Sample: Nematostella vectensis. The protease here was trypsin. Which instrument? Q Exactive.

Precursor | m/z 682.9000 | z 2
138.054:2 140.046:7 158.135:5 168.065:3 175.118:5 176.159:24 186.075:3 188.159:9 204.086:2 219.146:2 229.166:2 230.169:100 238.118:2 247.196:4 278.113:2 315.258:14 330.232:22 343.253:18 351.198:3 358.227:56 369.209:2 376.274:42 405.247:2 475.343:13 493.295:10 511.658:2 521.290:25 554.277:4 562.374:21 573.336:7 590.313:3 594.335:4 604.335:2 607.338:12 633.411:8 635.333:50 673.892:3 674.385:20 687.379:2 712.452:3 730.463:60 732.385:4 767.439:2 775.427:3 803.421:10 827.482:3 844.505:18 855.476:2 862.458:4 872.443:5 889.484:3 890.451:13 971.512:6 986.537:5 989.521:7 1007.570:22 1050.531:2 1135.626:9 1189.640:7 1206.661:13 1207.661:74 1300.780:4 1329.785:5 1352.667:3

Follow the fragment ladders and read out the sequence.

From precursor m/z 682.9000 and charge 2+, the neutral mass comes to 1363.785 Da.

y ions: C-terminus first, starting mass water plus a proton (19.018):
y1 376.274: +357.256 = K(+229.16)
y2 475.343: +99.069 = V
y3 562.374: +87.031 = S
y4 633.411: +71.037 = A
y5 730.463: +97.052 = P
y6 844.505: +114.042 = N
y7 1007.570: +163.065 = Y
The gap from the last y ion to the whole peptide (MH+) is 357.22, which corresponds to Q with the terminal +229.16

b-ion series, N-terminus onward, starting at 1.007 (a proton):
b1 358.227: +357.220 = Q with the terminal +229.16
b2 521.290: +163.063 = Y
b3 635.333: +114.043 = N
b4 732.385: +97.052 = P
b5 803.421: +71.036 = A
b6 890.451: +87.030 = S
b7 989.521: +99.070 = V
From the last b ion to the whole peptide (MH+ - H2O): 357.26 = K(+229.16)

Sequence matched: (+229.16)-QYNPASVK(+229.16) (theoretical mass 1363.787 Da).

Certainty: near certain
Annotation:
376.274: y1
475.343: y2
562.374: y3
633.411: y4
730.463: y5
844.505: y6
1007.570: y7
358.227: b1
521.290: b2
635.333: b3
732.385: b4
803.421: b5
890.451: b6
989.521: b7
712.452: y5-H2O
827.482: y6-NH3
872.443: b6-H2O
971.512: b7-H2O
330.232: a1
493.295: a2
607.338: a3
775.427: a5
862.458: a6
673.892: parent-H2O(2+)
674.385: parent-NH3(2+)
278.113: internal YN
230.169: intact tag